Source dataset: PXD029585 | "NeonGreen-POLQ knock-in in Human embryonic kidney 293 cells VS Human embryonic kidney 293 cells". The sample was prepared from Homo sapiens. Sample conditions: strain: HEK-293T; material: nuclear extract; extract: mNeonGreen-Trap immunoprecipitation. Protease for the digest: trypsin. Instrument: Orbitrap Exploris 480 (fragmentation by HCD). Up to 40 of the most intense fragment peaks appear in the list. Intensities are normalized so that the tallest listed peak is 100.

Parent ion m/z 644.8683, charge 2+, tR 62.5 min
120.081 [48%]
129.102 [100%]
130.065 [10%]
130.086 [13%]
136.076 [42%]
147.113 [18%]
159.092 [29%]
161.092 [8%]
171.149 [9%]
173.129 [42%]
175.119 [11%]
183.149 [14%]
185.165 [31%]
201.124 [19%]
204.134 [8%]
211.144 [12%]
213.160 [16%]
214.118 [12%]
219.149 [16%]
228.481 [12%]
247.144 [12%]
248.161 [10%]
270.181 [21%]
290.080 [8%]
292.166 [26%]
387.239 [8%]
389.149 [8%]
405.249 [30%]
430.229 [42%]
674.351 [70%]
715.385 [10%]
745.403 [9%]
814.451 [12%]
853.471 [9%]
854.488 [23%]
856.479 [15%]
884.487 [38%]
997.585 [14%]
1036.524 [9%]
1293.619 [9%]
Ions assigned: 147.11: y1; 204.13: y2; 430.23: y4; 674.35: y6; 884.49: y8; 292.17: b2; 405.25: b3; 129.10: y1-H2O; 130.09: y1-NH3; 387.24: b3-H2O; 183.15: internal LP-CO; 211.14: internal LP; 120.08: imm F; 136.08: imm Y
Call: YKLPIPFPEGK
Estimated confidence: 0.99
Share of listed intensity explained: 55%
Backbone bonds with an ion: 6 of 10
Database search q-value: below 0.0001